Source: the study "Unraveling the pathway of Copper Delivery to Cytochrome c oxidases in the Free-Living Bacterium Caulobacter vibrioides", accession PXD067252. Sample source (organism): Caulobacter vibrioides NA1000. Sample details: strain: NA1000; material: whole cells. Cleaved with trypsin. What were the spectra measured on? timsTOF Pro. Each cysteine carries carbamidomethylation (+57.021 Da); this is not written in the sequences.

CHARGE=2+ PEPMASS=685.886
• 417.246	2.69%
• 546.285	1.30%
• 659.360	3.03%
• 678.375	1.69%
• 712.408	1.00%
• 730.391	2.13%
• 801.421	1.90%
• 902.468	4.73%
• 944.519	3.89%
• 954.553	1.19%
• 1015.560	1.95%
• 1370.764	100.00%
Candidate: LVVDRELEIER
Probability: 90%
Chemical formula: C59H103N17O20; Monoisotopic mass: 1369.7565 Da; Backbone bonds with an ion: 4 of 10; Neutral mass: 1369.757 Da; Order not fixed by the main ion series: L1-D4, R5-E6, I9-R11
Marked peaks: 417.25 -> y3, 546.29 -> y4, 659.36 -> y5, 944.52 -> y7, 712.41 -> b6, 1370.76 -> precursor
Likely interfering peptide: SGVILTAAGQEAVR (2+), giving 730.39 -> y7, 801.42 -> y8, 902.47 -> y9, 1015.56 -> y10